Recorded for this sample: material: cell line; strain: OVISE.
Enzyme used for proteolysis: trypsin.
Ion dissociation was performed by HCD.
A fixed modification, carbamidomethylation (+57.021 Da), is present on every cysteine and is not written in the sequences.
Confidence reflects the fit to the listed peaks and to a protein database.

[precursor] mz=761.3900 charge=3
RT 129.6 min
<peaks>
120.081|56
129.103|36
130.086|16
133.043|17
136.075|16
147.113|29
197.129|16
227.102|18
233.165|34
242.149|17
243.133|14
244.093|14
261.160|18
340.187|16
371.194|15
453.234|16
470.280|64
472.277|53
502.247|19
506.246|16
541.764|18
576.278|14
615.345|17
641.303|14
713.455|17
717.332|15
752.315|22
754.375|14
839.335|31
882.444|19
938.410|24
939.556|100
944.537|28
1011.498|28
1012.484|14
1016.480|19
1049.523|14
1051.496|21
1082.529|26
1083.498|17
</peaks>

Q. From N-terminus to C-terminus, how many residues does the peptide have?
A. 19 residues.

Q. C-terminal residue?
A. Lysine (K).

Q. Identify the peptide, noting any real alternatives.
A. FLNEHLQEACTPELKPVEK
ID confidence: 0.99
Other contenders: none in contention

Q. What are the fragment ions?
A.
y1	147.113
y4	472.277
y6	713.455
y8	939.556
y8++	470.280
b2	261.160
b5	641.303
b7	882.444
b8	1011.498
b8++	506.246
b9	1082.529
b9++	541.764
y1-H2O	129.103
y1-NH3	130.086
a2	233.165
PV internal	197.129
PE internal	227.102
LQ internal	242.149
EL internal	243.133
NE internal	244.093
PEL internal	340.187
LQE internal	371.194
imm F	120.081
imm C(cam)	133.043

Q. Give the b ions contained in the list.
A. b2, b5, b7, b8 and b9.